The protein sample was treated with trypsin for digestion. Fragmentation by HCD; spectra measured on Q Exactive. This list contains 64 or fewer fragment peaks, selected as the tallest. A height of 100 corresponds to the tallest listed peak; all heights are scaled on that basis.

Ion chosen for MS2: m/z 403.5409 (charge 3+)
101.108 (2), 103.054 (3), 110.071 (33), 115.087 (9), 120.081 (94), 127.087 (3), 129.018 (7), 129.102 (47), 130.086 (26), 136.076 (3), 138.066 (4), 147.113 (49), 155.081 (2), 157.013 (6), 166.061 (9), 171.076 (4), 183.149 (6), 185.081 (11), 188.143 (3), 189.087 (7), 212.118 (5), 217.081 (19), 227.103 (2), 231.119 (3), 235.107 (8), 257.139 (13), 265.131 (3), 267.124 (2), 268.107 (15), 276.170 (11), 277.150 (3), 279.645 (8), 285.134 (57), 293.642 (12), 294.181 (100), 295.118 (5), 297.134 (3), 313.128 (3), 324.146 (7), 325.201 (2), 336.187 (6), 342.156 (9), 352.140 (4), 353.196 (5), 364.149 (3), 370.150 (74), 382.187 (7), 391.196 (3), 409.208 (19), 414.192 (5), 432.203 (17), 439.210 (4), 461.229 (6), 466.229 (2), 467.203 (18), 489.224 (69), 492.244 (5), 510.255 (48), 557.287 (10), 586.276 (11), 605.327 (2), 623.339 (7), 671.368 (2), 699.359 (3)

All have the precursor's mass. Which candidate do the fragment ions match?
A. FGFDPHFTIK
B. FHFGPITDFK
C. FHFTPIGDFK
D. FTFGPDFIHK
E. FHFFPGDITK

Candidate B: FHFGPITDFK.

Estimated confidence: very strong, 99%
Peaks accounted for: immonium K (101.108); immonium H (110.071); immonium F (120.081); int(GP-CO) (127.087); y1-H2O (129.102); y1-NH3 (130.086); y1 (147.113); int(GP) (155.081); int(TD-CO) (189.087); int(TD) (217.081); a2 (257.139); b2-H2O (267.124); y2-H2O (276.170); b2 (285.134); b5++ (293.642); y2 (294.181); int(HFG) (342.156); int(TDF) (364.149); y3-H2O (391.196); y3 (409.208); b3-H2O (414.192); b3 (432.203); int(HFGP) (439.210); a4 (461.229); b4 (489.224); y4-H2O (492.244); y4 (510.255); b5 (586.276); y5-H2O (605.327); y5 (623.339); a6 (671.368); b6 (699.359)